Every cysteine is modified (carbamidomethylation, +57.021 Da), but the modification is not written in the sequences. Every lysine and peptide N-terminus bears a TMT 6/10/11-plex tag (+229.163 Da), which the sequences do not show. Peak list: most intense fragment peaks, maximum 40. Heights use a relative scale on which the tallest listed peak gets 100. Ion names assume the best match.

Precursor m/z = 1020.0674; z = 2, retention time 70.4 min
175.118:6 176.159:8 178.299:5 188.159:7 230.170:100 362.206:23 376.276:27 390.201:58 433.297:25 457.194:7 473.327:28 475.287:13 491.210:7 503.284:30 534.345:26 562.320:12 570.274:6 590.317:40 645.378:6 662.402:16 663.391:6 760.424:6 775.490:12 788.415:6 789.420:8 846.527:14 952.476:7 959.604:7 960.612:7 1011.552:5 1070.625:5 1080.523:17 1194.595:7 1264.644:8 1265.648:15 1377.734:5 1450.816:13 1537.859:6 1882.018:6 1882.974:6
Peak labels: y1 +K at 376.276, y2 +G at 433.297, y3 +T at 534.345, y4 +Q at 662.402, y5 +L at 775.490, y6 +A at 846.527, y7 +L at 959.604, b1 +C at 390.201, b2 +L at 503.284, b3 +S at 590.317, b5 +PT at 788.415, b7 +YE at 1080.523, b9 +LA at 1264.644, b10 +L at 1377.734, y4-NH3 at 645.378, a1 at 362.206, a2 at 475.287, a3 at 562.320, a5 at 760.424, prec-NH3++ at 1011.552, internal-PTYE at 491.210, cleaved tag at 230.170, y7 M+1 at 960.612
Proposed sequence: CLSPTYELALQTGK, probability 99%
Molecular formula: C85[13C]8H153N19[15N]2O27S
Bond coverage: 11 of 13
Order taken from the database: P4-T5, Y6-E7

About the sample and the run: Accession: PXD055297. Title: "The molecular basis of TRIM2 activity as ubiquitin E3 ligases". Organisms in this study: Homo sapiens and Mus musculus. The sample: method: TMT isobaric labelling, high pH reversed-phase fractionation, nanoLC-MS/MS DDA; fraction: fraction 3. enzyme=trypsin. Fragmented using HCD.